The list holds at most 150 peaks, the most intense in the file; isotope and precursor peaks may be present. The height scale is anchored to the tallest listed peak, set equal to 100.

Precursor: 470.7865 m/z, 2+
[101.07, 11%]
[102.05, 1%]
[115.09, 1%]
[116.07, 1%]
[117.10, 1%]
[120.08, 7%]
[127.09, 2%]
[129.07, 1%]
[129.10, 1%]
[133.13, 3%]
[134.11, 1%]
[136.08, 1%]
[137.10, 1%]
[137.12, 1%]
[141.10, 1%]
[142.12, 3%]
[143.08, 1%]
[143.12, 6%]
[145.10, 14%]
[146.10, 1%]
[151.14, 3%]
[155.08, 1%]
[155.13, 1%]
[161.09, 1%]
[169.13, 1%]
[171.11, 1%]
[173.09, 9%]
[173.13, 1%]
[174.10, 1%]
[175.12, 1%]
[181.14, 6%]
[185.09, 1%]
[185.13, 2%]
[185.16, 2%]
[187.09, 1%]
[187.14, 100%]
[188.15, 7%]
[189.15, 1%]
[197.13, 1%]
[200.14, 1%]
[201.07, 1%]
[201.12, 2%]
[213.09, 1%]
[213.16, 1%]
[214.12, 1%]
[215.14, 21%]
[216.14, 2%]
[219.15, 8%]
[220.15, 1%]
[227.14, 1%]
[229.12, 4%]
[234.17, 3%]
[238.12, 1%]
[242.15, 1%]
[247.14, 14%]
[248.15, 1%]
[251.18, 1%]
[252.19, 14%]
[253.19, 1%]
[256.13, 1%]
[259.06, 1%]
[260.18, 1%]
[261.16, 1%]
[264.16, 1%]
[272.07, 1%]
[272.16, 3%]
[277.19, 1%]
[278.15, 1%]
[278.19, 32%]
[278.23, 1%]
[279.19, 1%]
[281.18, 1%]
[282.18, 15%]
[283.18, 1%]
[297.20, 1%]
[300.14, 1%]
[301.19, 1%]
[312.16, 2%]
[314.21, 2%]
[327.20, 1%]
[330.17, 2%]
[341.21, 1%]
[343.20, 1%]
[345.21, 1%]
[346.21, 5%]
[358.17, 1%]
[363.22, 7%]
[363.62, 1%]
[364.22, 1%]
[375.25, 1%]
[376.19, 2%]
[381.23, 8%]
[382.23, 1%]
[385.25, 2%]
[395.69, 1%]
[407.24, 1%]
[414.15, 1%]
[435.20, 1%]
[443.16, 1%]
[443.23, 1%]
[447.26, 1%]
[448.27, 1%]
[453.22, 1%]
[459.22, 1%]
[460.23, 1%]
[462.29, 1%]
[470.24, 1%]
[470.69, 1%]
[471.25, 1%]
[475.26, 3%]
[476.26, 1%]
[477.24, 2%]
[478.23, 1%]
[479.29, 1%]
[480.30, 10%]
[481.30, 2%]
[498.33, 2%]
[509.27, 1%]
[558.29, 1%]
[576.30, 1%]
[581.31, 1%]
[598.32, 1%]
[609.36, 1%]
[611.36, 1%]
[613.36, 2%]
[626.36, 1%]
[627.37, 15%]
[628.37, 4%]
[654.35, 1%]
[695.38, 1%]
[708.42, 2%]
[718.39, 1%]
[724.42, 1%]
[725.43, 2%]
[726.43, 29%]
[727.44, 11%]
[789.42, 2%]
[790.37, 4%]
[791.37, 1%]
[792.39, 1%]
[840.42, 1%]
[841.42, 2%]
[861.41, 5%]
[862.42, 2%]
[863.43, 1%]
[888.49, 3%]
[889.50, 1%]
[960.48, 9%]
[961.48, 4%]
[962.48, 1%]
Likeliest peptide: TIVFVETK(+4)
Certainty: 80%
Alternatives: TLVFVETK(+4), 20%
Leucine and isoleucine cannot be told apart here.
Matched peaks, taking the likeliest candidate: y1 (151.14), y2 (252.19), y3 (381.23), y4 (480.30), y5 (627.37), y6 (726.43), b2 (215.14), b3 (314.21), y1-H2O (133.13), y1-NH3 (134.11), y2-H2O (234.17), y3-H2O (363.22), y4-H2O (462.29), y5-H2O (609.36), y6-H2O (708.42), b2-H2O (197.13), a2 (187.14), IV-CO internal (185.16), VE-CO internal (201.12), IV internal (213.16), VF-CO internal (219.15), VE internal (229.12), VF internal (247.14), VET-H2O internal (312.16), VET internal (330.17), VFV internal (346.21), FVE internal (376.19), VFVE internal (475.26), FVET internal (477.24), immonium E (102.05), immonium F (120.08), a2 iso1 (188.15), a2 iso2 (189.15), b2 iso1 (216.14), VF-CO internal iso1 (220.15), VF internal iso1 (248.15), y2 iso1 (253.19), y3-H2O iso1 (364.22), y3 iso1 (382.23), VFVE internal iso1 (476.26), FVET internal iso1 (478.23), y4 iso1 (481.30), y5 iso1 (628.37), y6 iso1 (727.44)

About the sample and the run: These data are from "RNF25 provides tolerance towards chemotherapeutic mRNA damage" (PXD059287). The sample was taken from Homo sapiens. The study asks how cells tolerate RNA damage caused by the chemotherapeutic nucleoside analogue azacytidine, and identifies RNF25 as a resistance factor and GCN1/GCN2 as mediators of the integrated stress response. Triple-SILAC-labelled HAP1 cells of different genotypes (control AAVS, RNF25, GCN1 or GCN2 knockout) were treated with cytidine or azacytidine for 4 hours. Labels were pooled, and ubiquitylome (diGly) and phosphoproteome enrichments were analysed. The sample: strain: HAP1; material: cells; dose: 5 µM; time: 4 hours; extract: diGly (ubiquitin remnant) peptide enrichment. The protease here was trypsin. Spectra were acquired by HCD fragmentation; the instrument was Q Exactive Plus.